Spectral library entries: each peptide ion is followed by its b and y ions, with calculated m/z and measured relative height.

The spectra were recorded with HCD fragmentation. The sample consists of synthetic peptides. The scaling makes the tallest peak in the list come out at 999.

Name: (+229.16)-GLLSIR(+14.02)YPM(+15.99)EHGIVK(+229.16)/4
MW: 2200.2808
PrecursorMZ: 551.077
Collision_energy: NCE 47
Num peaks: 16
287.1917 130 b1
376.2757 899 y1
391.7579 60 y5^2
400.2757 350 b2
442.3000 370 b6^2
475.3441 999 y2
513.3598 250 b3
523.8316 260 b7^2
572.3580 100 b8^2
588.4282 210 y3
600.3918 500 b4
645.4497 549 y4
645.8757 70 b9^2
710.3970 90 b10^2
713.4759 130 b5
782.5086 30 y5

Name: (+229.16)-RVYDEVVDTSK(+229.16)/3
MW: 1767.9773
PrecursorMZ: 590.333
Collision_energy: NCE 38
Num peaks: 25
193.6393 30 b1^2
243.1735 10 b2^2
282.6814 10 y3^2
324.7052 20 b3^2
376.2757 260 y1
382.2186 999 b4^2
386.2713 30 b1
446.7399 979 b5^2
463.3078 420 y2
496.2741 440 b6^2
545.8083 180 b7^2
564.3555 609 y3
603.3218 529 b8^2
648.4031 20 b3
653.8456 30 b9^2
679.3824 669 y4
697.3617 10 b10^2
763.4300 140 b4
778.4508 260 y5
877.5192 50 y6
892.4726 230 b5
991.5410 130 b6
1006.5618 60 y7
1090.6094 20 b7
1205.6364 50 b8

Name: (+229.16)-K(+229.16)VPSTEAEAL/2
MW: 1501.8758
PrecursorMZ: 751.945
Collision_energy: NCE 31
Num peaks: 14
132.1019 40 y1
203.1390 60 y2
486.3181 50 b5^2
550.8394 320 b6^2
586.3580 370 b7^2
587.4281 60 b1
650.8793 999 b8^2
686.3978 579 b9^2
686.4965 70 b2
817.3938 30 y8
870.5813 10 b4
1100.6716 30 b6
1171.7087 30 b7
1300.7513 20 b8

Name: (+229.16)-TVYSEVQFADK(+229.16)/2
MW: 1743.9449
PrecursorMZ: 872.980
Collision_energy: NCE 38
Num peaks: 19
331.2179 609 b1
376.2757 999 y1
430.2863 490 b2
491.3027 180 y2
562.3398 210 y3
593.3496 300 b3
680.3817 190 b4
709.4082 300 y4
809.4243 480 b5
837.4668 160 y5
908.4927 240 b6
936.5352 110 y6
1036.5513 220 b7
1065.5778 60 y7
1152.6099 120 y8
1183.6196 90 b8
1254.6567 50 b9
1315.6731 120 y9
1414.7416 40 y10

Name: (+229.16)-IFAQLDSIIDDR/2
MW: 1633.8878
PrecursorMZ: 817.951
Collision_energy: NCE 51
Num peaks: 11
175.1190 999 y1
290.1459 789 y2
343.2543 539 b1
405.1729 40 y3
490.3227 390 b2
518.2569 20 y4
561.3598 270 b3
689.4184 190 b4
718.3730 70 y6
802.5024 20 b5
917.5294 80 b6

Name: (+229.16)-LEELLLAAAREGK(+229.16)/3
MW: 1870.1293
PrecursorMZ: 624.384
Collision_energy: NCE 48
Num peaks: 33
343.2543 360 b1
359.7241 20 y4^2
376.2757 140 y1
395.2426 30 y5^2
430.7612 30 y6^2
433.2972 519 y2
466.2798 60 y7^2
472.2969 430 b2
522.8218 60 y8^2
562.3398 370 y3
579.3638 60 y9^2
601.3395 999 b3
635.9059 60 y10^2
655.4057 30 b10^2
700.4271 60 y11^2
714.4235 989 b4
718.4409 20 y4
719.9270 10 b11^2
748.4377 20 b12^2
764.9484 80 y12^2
789.4780 30 y5
827.5076 659 b5
860.5151 60 y6
931.5522 130 y7
940.5917 120 b6
1011.6288 60 b7
1044.6364 130 y8
1082.6659 20 b8
1153.7030 20 b9
1157.7203 70 y9
1270.8044 30 y10
1399.8470 20 y11
1528.8896 10 y12

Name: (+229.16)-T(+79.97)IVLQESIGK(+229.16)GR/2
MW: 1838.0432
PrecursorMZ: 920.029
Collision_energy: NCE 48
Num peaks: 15
175.1190 999 y1
232.1404 390 y2
411.1842 809 b1
423.7716 100 y6^2
589.3983 170 y3
608.8642 70 y9^2
623.3367 110 b3
646.4198 480 y4
759.5038 250 y5
846.5359 889 y6
975.5784 350 y7
1103.6371 210 y8
1216.7211 320 y9
1315.7896 200 y10
1428.8735 140 y11

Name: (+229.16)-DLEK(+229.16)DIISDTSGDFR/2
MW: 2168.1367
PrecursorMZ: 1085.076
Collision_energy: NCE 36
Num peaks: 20
175.1190 140 y1
322.1874 999 y2
345.1971 130 b1
458.2812 50 b2
581.2678 30 y5
587.3238 90 b3
682.3155 380 y6
744.4215 70 b9^2
791.9174 50 y12^2
884.3745 50 y8
912.9807 130 y14^2
924.4856 90 b13^2
944.5817 40 b4
997.4585 40 y9
1059.6086 200 b5
1110.5426 150 y10
1172.6927 60 b6
1225.5696 30 y11
1285.7767 40 b7
1487.8357 40 b9

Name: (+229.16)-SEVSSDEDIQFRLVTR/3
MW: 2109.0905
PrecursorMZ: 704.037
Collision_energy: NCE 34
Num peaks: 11
175.1190 285 y1
446.2448 143 b2
488.3191 71 y4
516.8193 999 y8^2
545.3132 143 b3
574.3328 143 y9^2
632.3453 71 b4
638.8541 357 y10^2
834.4042 214 b6
968.4967 71 b15^2
1078.4738 285 b8

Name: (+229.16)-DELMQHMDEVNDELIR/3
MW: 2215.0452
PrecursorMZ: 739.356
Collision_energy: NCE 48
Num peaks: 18
175.1190 333 y1
288.2030 49 y2
345.1971 284 b1
401.2871 111 y3
474.2397 999 b2
492.2445 37 b6^2
530.3297 222 y4
587.3238 900 b3
615.2783 62 b8^2
645.3566 37 y5
679.7996 25 b9^2
718.3643 407 b4
759.3995 49 y6
846.4229 222 b5
858.4680 49 y7
987.5106 62 y8
1102.5375 49 y9
1233.5780 25 y10

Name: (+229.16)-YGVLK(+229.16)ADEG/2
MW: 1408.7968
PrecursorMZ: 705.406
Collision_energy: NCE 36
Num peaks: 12
393.2336 300 b1
450.2550 220 b2
510.3363 240 b5^2
545.8549 100 b6^2
549.3234 330 b3
603.3683 999 b7^2
662.4075 210 b4
667.8896 150 b8^2
748.4039 150 y5
861.4879 130 y6
960.5563 30 y7
1017.5778 160 y8